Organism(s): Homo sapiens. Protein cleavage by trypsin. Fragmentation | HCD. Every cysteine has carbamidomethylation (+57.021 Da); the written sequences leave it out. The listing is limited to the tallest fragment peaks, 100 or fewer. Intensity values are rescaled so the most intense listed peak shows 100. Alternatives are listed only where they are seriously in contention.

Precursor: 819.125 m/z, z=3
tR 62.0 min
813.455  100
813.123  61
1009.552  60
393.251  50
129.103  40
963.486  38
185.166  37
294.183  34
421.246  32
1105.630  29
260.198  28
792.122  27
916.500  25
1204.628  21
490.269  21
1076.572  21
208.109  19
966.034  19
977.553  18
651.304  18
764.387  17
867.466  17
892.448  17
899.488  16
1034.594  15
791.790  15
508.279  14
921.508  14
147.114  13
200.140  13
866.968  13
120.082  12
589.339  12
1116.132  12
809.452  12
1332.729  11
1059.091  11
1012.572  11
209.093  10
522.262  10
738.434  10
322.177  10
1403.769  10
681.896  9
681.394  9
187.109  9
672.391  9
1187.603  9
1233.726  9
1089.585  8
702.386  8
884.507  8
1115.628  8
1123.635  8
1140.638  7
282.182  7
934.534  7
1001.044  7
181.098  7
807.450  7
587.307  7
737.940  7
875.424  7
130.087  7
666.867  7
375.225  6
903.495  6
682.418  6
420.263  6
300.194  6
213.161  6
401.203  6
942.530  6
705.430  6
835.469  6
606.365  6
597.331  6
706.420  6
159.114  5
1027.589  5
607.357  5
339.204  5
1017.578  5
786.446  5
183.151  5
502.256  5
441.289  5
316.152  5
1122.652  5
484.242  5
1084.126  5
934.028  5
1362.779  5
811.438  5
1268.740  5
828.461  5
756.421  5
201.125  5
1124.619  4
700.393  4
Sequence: QPLVSVVDTIAKQLAQIEM(+15.99)DLK - 99%
Modifications: oxidation on M19; Formula: C108H187N27O35S; Calculated mass: 2454.3404 Da; Protein match: V-type proton ATPase subunit C 2 (ATP6V1C2, Q8NEY4); Precursor neutral mass: 2454.353 Da; Order not fixed by the main ion series: Q1-P2, T9-I10
Fragment annotation: 129.103 (y1-18), 130.087 (y1-17), 147.114 (y1), 159.114 (internal VS-28), 185.166 (internal LV-28), 187.109 (internal VS), 200.140 (internal AK), 208.109 (b2-18), 209.093 (b2-17), 213.161 (internal LV), 260.198 (y2), 282.182 (internal LVS-18), 300.194 (internal LVS), 316.152 (internal VDT), 322.177 (b3-17), 339.204 (b3), 375.225 (y3), 401.203 (internal SVVD), 420.263 (b4-18), 421.246 (b4-17), 508.279 (b5-17), 522.262 (y4), 587.307 (y5-64), 606.365 (b6-18), 651.304 (y5), 666.867 (y11^2), 681.394 (b13-18^2), 681.896 (b13-18^2 isotope), 700.393 (y6-64), 702.386 (y12^2), 705.430 (b7-18), 706.420 (b7-17), 737.940 (b14-18^2), 738.434 (b14-17^2), 764.387 (y6), 809.452 (y14^2), 813.123 (prec-18^3), 813.455 (prec-17^3), 866.968 (y15^2), 867.466 (y15^2 isotope), 875.424 (y7-17), 884.507 (y16-64^2), 892.448 (y7), 899.488 (y8-64), 916.500 (y16^2), 921.508 (b9-18), 963.486 (y8), 966.034 (y17^2), 977.553 (y18-64^2), 1001.044 (y18-17^2), 1009.552 (y18^2), 1012.572 (y9-64), 1034.594 (b10-18), 1059.091 (y19^2), 1076.572 (y9), 1089.585 (b20-18^2), 1105.630 (b11-18), 1115.628 (y20^2), 1116.132 (y20^2 isotope), 1123.635 (b11), 1140.638 (y10-64), 1187.603 (y10-17), 1204.628 (y10), 1233.726 (b12-18), 1332.729 (y11), 1362.779 (b13-17), 1403.769 (y12)